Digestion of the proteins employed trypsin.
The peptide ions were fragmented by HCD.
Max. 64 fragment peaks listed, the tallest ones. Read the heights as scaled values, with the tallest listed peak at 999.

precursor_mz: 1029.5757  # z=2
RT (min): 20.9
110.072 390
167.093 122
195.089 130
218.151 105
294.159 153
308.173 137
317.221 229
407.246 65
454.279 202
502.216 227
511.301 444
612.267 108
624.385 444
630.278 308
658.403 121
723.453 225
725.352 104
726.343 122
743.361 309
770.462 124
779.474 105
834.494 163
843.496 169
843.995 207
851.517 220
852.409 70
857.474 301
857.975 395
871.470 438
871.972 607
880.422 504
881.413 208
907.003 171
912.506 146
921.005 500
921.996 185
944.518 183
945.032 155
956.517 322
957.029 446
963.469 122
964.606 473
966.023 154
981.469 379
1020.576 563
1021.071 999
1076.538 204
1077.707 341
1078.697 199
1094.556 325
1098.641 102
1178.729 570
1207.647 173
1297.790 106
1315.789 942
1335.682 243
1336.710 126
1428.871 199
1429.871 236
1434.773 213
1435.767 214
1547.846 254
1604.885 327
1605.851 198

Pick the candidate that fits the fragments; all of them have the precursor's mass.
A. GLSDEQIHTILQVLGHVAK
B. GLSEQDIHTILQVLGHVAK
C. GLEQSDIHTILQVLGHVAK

Option A: GLSDEQIHTILQVLGHVAK.

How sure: 0.99
Assigned peaks:
Imm-H 110.072
internal-GH-CO 167.093
internal-GH 195.089
y2 218.151
internal-GHV 294.159
internal-LGH 308.173
y3 317.221
internal-VLGH 407.246
y4 454.279
b5 502.216
y5 511.301
b6-H2O 612.267
y6 624.385
b6 630.278
y12^2+ 658.403
y7 723.453
b7-H2O 725.352
b7-NH3 726.343
b7 743.361
y14-NH3^2+ 770.462
y8-NH3 834.494
y15^2+ 843.496
y15^2+ isotope 843.995
y8 851.517
b16^2+ 871.470
b16^2+ isotope 871.972
b8 880.422
b17-NH3^2+ 912.506
b17^2+ 921.005
y17^2+ 944.518
b18^2+ 956.517
b9-H2O 963.469
y9 964.606
b9 981.469
p-H2O^2+ 1020.576
p-NH3^2+ 1021.071
b10-H2O 1076.538
b10 1094.556
y11 1178.729
b11 1207.647
y12-H2O 1297.790
y12 1315.789
b12 1335.682
y13 1428.871
y13 isotope 1429.871
b13 1434.773
b13 isotope 1435.767
b14 1547.846
b15 1604.885